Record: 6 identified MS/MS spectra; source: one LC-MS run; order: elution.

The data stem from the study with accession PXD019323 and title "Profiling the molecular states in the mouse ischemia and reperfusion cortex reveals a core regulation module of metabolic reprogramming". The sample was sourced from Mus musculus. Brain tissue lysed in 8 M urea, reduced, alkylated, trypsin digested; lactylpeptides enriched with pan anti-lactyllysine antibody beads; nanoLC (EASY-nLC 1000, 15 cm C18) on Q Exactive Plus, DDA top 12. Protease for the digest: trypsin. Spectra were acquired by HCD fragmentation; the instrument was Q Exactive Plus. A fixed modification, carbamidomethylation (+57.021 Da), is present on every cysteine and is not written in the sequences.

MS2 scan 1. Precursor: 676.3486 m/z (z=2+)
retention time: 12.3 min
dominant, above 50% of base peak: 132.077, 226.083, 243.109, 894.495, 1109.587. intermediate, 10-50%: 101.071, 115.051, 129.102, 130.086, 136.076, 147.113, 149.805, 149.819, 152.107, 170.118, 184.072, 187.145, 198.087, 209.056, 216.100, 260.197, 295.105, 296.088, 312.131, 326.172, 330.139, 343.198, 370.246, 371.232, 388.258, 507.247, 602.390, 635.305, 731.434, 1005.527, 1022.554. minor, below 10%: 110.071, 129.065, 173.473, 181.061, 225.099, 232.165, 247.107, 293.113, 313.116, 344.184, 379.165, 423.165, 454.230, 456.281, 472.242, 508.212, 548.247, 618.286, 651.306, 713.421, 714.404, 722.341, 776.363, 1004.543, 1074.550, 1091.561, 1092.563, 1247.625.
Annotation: 1109.587 is y8+, 226.083 is b2-NH3+, 243.109 is b2+, 894.495 is y6+, 602.390 is y4+, 731.434 is y5+, 147.113 is y1+, 388.258 is y3+, 1022.554 is y7+, 1005.527 is y7-NH3+, 129.102 is y1-H2O+, 343.198 is int(K[hydroxyisobutyryl]Q), 260.197 is y2+, 371.232 is y3-NH3+, 216.100 is int(QS), 370.246 is y3-H2O+, 507.247 is int(YEK[hydroxyisobutyryl]), 635.305 is int(QYEK[hydroxyisobutyryl]), 312.131 is b3-H2O+, 101.071 is imm. Q, 198.087 is int(QS-H2O), 326.172 is int(EK[hydroxyisobutyryl]-H2O), 136.076 is imm. Y, 130.086 is y1-NH3+, 330.139 is b3+, 454.230 is int(EK[hydroxyisobutyryl]Q-H2O), 1092.563 is y8-NH3+, 1004.543 is y7-H2O+, 313.116 is b3-NH3+, 472.242 is int(EK[hydroxyisobutyryl]Q), 713.421 is y5-H2O+, 344.184 is int(EK[hydroxyisobutyryl]), 456.281 is int(K[hydroxyisobutyryl]QL), 225.099 is b2-H2O+, 714.404 is y5-NH3+, 293.113 is int(YE), 379.165 is int(SQY)
Putative peptide: NQSQYEK[hydroxyisobutyryl]QLK, probability 90%
Precursor error: +3.5 ppm
Source protein: Kinesin-like protein KIF21A (Kif21a, Q9QXL2)
Residues: 750-759
Measured neutral mass: 1350.683 Da
Order not fixed by the main ion series: N1-Q2

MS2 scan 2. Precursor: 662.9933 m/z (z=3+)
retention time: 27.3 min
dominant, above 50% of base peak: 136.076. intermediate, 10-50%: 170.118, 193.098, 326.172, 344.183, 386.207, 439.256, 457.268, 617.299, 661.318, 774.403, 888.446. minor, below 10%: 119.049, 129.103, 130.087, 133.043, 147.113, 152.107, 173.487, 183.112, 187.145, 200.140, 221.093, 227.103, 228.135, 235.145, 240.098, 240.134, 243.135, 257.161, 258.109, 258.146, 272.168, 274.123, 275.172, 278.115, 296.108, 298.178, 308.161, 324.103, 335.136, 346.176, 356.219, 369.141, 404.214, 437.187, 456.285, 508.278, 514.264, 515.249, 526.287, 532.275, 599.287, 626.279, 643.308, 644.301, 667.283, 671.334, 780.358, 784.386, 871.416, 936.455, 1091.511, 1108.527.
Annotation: 136.076 is imm. Y, 326.172 is b2-H2O+, 661.318 is y5+, 439.256 is b3-H2O+, 193.098 is int(GY-CO), 344.183 is b2+, 888.446 is y7+, 774.403 is y6+, 457.268 is b3+, 617.299 is b4+, 386.207 is y3-H2O+, 1108.527 is y9+, 515.249 is y4-NH3+, 258.146 is y2-NH3+, 532.275 is y4+, 240.098 is int(EQ-H2O), 129.103 is y1-H2O+, 200.140 is int(NI-CO), 147.113 is y1+, 275.172 is y2+, 258.109 is int(EQ), 780.358 is b5+, 643.308 is y5-H2O+, 228.135 is int(NI), 274.123 is int(LC), 871.416 is y7-NH3+, 335.136 is int(GYN), 404.214 is y3+, 278.115 is int(YN), 599.287 is b4-H2O+, 130.087 is y1-NH3+, 296.108 is int(CY-CO), 936.455 is b7+, 1091.511 is y9-NH3+, 257.161 is y2-H2O+, 133.043 is imm. C(cam), 243.135 is int(IE), 324.103 is int(CY), 514.264 is y4-H2O+, 221.093 is int(GY), 437.187 is int(LCY)
Putative peptide: EK[hydroxyisobutyryl]LCYVGYNIEQEQK, probability 90%
Precursor error: +8.9 ppm
Measured neutral mass: 1985.958 Da
Order not fixed by the main ion series: E1-K2

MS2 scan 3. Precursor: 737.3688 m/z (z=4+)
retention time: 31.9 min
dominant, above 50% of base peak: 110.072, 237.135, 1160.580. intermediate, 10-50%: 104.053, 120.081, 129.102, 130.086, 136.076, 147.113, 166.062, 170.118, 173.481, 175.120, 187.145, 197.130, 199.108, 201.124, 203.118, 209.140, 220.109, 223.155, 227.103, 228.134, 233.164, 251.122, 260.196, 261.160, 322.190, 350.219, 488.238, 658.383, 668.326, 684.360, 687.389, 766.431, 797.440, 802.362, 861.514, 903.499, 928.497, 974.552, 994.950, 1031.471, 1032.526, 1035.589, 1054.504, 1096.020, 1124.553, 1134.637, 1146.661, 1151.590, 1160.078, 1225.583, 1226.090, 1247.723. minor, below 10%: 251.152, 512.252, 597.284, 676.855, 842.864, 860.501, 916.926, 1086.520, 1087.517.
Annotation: 237.135 is b2+, 1160.580 is y19++ isotope, 110.072 is imm. H, 350.219 is b3+, 120.081 is imm. F, 136.076 is imm. Y, 1160.078 is y19++, 1226.090 is y20++ isotope, 129.102 is y1-H2O+, 147.113 is y1+, 1124.553 is y18++, 130.086 is y1-NH3+, 766.431 is y5+, 1225.583 is y20++, 209.140 is a2+, 903.499 is y6+, 928.497 is y14++, 1096.020 is y17++, 1032.526 is y7+, 260.196 is y2+, 104.053 is imm. M, 1087.517 is y17-NH3++
Putative peptide: VHLFMAGGYDDRIPENVEHYK[hydroxyisobutyryl]ELK, probability 85%
Precursor error: +2.7 ppm
Source protein: Alpha-1,3/1,6-mannosyltransferase ALG2 (Alg2, Q9DBE8)
Residues: 262-285
Measured neutral mass: 2945.446 Da
Order not fixed by the main ion series: V1-H2, G8-D10, D11-V17, Y20-E22

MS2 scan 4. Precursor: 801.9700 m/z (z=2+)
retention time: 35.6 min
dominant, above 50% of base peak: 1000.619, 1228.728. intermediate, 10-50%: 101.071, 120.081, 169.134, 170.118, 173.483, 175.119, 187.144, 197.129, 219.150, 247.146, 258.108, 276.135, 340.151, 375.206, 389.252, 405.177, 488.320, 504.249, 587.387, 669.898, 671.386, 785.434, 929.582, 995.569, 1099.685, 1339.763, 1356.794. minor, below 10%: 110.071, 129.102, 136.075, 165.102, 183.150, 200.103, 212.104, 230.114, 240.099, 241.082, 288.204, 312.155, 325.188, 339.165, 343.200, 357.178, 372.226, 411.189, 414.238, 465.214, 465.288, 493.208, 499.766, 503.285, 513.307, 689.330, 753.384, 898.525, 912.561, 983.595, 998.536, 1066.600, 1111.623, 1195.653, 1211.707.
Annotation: 1000.619 is y8+, 1228.728 is y10+, 1099.685 is y9+, 120.081 is imm. F, 929.582 is y7+, 219.150 is a2+, 175.119 is y1+, 389.252 is y3+, 258.108 is int(QE), 587.387 is y5+, 276.135 is int(FQ), 375.206 is b3+, 1356.794 is y11+, 488.320 is y4+, 504.249 is b4+, 101.071 is imm. Q, 247.146 is b2+, 405.177 is int(FQE), 669.898 is y11-H2O++, 1339.763 is y11-NH3+, 998.536 is b8-H2O+, 288.204 is y2+, 357.178 is int(QEV), 240.099 is int(QE-H2O), 230.114 is int(QE-CO), 912.561 is y7-NH3+, 1211.707 is y10-NH3+, 513.307 is int(VAQK[hydroxyisobutyryl]), 414.238 is int(AQK[hydroxyisobutyryl]), 343.200 is int(QK[hydroxyisobutyryl]), 983.595 is y8-NH3+, 339.165 is int(QEV-H2O), 499.766 is b8-H2O++, 200.103 is int(AQ), 465.288 is y7++, 372.226 is y3-NH3+
Putative peptide: VFQEVAQK[hydroxyisobutyryl]VVTLR, probability 90%
Precursor error: +7.1 ppm
Source protein: Arf-GAP with GTPase, ANK repeat and PH domain-containing protein 2 (Agap2, Q3UHD9)
Residues: 552-564
Measured neutral mass: 1601.925 Da
Order not fixed by the main ion series: V1-F2, Q7-K8

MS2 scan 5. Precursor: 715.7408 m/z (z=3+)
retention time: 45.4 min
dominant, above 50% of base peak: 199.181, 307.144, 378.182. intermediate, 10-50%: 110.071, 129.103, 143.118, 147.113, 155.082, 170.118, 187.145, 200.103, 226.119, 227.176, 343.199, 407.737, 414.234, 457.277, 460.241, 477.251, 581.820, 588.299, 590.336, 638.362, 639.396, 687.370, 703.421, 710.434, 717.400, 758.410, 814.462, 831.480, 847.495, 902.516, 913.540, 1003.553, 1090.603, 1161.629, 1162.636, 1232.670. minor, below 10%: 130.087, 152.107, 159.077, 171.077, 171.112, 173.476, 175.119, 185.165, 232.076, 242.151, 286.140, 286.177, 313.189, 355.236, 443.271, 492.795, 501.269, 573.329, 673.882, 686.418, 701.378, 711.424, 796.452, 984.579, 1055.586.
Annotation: 199.181 is a2+, 378.182 is y3+, 307.144 is y2+, 477.251 is y4+, 590.336 is y5+, 227.176 is b2+, 814.462 is b7+, 703.421 is y6+, 831.480 is y7+, 147.113 is y1+, 902.516 is y8+, 343.199 is int(K[hydroxyisobutyryl]Q), 460.241 is int(SSAK[hydroxyisobutyryl]), 1162.636 is y11+ isotope, 1161.629 is y11+, 407.737 is b7++, 1090.603 is y10+, 414.234 is int(AK[hydroxyisobutyryl]Q), 913.540 is b8+, 143.118 is int(VA-CO), 1232.670 is y12+, 200.103 is int(AQ), 457.277 is b8++, 1003.553 is y9+, 129.103 is y1-H2O+, 492.795 is b9++, 171.112 is int(VA), 686.418 is b6+, 232.076 is int(AC), 242.151 is int(QL), 130.087 is y1-NH3+, 984.579 is b9+, 286.177 is int(AK[hydroxyisobutyryl]), 313.189 is int(AQL), 501.269 is int(SAK[hydroxyisobutyryl]Q), 159.077 is int(SA), 796.452 is b7-H2O+, 355.236 is int(QLL)
Putative peptide: LISSAK[hydroxyisobutyryl]QVAASTAQLLVACK, probability 85%
Precursor error: +6.1 ppm
Measured neutral mass: 2144.201 Da
Order not fixed by the main ion series: S3-K6

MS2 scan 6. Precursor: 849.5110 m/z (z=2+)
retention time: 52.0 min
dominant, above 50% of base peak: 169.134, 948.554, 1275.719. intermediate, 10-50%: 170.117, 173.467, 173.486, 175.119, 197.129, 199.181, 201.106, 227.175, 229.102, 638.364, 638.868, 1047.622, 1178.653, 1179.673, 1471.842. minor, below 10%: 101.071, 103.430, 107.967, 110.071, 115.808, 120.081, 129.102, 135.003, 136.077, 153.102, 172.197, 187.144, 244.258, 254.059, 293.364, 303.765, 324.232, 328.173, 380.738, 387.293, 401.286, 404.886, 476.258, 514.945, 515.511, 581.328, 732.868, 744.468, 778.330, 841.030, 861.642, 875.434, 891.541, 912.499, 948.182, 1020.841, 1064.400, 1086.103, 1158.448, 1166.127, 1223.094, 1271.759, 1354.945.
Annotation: 1275.719 is y10+, 169.134 is int(PV-CO), 948.554 is y7+, 1047.622 is y8+, 229.102 is int(PM), 197.129 is int(PV), 199.181 is a2+, 201.106 is int(PM-CO), 1178.653 is y9+, 1471.842 is y12+, 227.175 is b2+, 175.119 is y1+, 638.868 is y10++ isotope, 638.364 is y10++, 328.173 is int(VPM), 324.232 is b3+, 120.081 is imm. F, 744.468 is y5+, 401.286 is y3+, 581.328 is y9-NH3++, 891.541 is y6+
Putative peptide: LIPVPMVGFK[hydroxyisobutyryl]ELLR, probability 90%
Precursor error: +7.3 ppm
Source protein: Nuclear pore complex protein Nup54 (Nup54, Q8BTS4)
Residues: 325-338
Measured neutral mass: 1697.007 Da
Order not fixed by the main ion series: K10-E11